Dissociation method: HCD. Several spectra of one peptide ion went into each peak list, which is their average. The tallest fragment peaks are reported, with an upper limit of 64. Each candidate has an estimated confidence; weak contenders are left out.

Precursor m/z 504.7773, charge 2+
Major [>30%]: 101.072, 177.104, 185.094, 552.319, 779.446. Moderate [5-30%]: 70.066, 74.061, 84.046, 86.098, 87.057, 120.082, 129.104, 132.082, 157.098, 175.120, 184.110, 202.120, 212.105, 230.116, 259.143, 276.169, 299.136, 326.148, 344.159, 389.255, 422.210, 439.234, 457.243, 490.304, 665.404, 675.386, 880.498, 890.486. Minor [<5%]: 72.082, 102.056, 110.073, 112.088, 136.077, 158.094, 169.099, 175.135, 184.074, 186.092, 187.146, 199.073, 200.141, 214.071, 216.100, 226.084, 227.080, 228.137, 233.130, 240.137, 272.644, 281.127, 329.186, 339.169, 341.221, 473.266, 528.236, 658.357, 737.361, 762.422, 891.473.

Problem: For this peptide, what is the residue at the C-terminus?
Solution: Arginine, R.

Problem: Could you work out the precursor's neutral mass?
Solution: Take the m/z, subtract 1.00728, multiply what remains by 2, and you get 1007.540 Da.

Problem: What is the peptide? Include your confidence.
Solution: (+57.02)-ATNLLYTR - 99%

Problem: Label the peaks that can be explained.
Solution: 175.120 = y1; 276.169 = y2; 439.234 = y3; 552.319 = y4; 665.404 = y5; 779.446 = y6; 880.498 = y7; 230.116 = b2; 344.159 = b3; 457.243 = b4; 158.094 = y1-NH3; 259.143 = y2-NH3; 422.210 = y3-NH3; 762.422 = y6-NH3; 212.105 = b2-H2O; 326.148 = b3-H2O; 101.072 = a1; 202.120 = a2; 200.141 = internal NL-CO; 216.100 = internal TN; 228.137 = internal NL; 329.186 = internal TNL; 341.221 = internal NLL; 74.061 = imm. T; 86.098 = imm. L/I; 87.057 = imm. N; 112.088 = imm. R-NH3; 136.077 = imm. Y

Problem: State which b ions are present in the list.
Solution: b2, b3 and b4.

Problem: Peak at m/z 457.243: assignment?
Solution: m/z 457.243 = b4; the first 4 residues (ATNL), charge 1+.

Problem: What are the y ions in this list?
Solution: y1, y2, y3, y4, y5, y6 and y7.